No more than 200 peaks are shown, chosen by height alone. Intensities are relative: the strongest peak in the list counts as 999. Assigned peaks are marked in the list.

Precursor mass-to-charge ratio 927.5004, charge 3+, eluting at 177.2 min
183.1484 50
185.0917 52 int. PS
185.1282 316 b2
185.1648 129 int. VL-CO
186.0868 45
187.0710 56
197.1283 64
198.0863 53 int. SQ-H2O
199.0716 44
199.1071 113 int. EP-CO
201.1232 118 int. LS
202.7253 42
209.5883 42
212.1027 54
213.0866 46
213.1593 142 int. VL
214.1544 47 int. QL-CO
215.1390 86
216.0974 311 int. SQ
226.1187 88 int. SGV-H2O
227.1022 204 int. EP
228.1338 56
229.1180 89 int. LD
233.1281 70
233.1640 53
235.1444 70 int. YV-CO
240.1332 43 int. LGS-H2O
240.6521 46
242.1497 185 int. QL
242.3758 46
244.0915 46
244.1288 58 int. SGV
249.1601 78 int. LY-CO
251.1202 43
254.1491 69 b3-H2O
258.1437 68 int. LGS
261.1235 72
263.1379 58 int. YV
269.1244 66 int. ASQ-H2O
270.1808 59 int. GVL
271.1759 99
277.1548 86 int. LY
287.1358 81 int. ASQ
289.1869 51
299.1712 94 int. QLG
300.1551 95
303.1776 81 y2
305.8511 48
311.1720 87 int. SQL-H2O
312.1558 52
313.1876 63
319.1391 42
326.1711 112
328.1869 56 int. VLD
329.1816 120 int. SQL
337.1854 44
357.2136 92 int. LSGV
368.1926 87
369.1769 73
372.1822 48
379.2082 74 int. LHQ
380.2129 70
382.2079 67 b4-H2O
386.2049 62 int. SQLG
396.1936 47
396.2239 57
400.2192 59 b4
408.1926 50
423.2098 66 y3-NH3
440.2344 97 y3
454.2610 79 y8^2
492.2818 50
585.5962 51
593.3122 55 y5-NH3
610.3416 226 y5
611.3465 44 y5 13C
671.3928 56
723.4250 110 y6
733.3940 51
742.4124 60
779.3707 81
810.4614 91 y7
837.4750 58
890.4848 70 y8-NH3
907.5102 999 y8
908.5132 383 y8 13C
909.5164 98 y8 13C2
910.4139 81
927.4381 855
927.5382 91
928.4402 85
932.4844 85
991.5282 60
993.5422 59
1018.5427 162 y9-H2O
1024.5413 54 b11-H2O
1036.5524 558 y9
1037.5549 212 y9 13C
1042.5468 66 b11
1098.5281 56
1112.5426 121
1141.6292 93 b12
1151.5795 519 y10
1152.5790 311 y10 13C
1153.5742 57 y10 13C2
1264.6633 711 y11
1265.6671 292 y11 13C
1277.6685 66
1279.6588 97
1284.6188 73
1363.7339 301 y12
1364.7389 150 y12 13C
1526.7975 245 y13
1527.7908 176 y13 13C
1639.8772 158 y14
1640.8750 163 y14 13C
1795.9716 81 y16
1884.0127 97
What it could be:
- LASQLGSQLSGVLYVLDEPSIGLHQR - 0.99
Modified residues: none | Monoisotopic mass: 2779.4868 Da | Backbone bonds with an ion: 16 of 25 | Protein: UvrABC system protein A (uvrA1, Q8KBU3)

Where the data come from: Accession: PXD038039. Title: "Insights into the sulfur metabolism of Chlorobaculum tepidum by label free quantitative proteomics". Sample species: Chlorobaculum tepidum TLS. The sample: material: whole cell lysate; time: 20 hours post incubation. Cleavage enzyme: trypsin. Precursors were fragmented using HCD.